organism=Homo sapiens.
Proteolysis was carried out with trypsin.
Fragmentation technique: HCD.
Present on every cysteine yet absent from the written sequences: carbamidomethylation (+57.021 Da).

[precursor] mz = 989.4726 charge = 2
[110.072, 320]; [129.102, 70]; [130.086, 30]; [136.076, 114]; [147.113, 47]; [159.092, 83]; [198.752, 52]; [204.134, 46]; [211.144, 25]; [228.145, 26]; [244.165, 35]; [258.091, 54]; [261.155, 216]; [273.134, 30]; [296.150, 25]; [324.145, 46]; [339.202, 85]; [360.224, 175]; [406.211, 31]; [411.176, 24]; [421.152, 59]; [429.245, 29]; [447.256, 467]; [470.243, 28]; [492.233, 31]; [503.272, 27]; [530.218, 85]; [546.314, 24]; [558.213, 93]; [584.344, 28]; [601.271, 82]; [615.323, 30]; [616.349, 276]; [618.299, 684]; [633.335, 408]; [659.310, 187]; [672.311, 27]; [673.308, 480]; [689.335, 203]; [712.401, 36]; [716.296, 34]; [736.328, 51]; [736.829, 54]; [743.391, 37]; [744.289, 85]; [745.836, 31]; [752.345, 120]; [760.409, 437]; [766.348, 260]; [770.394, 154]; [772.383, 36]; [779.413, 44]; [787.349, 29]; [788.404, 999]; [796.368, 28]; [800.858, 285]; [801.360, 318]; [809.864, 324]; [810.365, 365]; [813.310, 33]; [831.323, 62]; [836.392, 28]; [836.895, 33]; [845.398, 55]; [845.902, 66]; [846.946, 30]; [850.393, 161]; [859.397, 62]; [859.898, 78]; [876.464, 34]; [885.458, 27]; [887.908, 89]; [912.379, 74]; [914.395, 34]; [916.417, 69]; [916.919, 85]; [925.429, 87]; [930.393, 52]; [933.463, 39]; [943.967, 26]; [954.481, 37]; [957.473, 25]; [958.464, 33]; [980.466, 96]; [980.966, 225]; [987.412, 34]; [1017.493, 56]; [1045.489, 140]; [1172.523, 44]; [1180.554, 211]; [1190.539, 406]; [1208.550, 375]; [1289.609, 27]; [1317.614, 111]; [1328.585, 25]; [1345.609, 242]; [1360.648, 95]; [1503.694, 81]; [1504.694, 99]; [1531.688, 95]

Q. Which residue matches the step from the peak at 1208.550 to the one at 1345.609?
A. The step is 137.059; histidine (H) has residue mass 137.059 and matches it.

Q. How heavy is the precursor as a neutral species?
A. A neutral mass of 1976.931 Da follows from (m/z − 1.00728) × 2.

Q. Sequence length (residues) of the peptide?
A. Peptide length = 18 residues.

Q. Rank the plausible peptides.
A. RAGAFDAVPCYHWSVGGK
Match confidence: 99%

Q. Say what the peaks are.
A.
110.072,H immonium
129.102,y1-18
130.086,y1-17
136.076,Y immonium
147.113,y1
159.092,W immonium
204.134,y2
228.145,b2
258.091,int(PC)
261.155,y3
296.150,int(HW-28)
324.145,int(HW)
360.224,y4
411.176,int(HWS)
421.152,int(PCY)
429.245,y5-18
447.256,y5
503.272,b5
558.213,int(PCYH)
601.271,b6-17
615.323,y6-18
618.299,b6
633.335,y6
672.311,b7-17
673.308,b12^2
689.335,b7
744.289,int(PCYHW)
760.409,a8
766.348,b13^2
770.394,y7
788.404,b8
800.858,b14-18^2
801.360,b14-18^2 M+1
809.864,b14^2
810.365,b14^2 M+1
831.323,int(PCYHWS)
850.393,b15-18^2
859.397,b15^2
859.898,b15^2 M+1
885.458,b9
887.908,b16^2
916.417,b17^2
916.919,b17^2 M+1
933.463,y8
980.466,parent-18^2
980.966,parent-17^2
1017.493,a10
1045.489,b10
1172.523,y10-18
1180.554,a11
1190.539,y10
1208.550,b11
1289.609,y11
1317.614,a12
1328.585,b12-17
1345.609,b12
1360.648,y12
1503.694,a13
1504.694,a13 M+1
1531.688,b13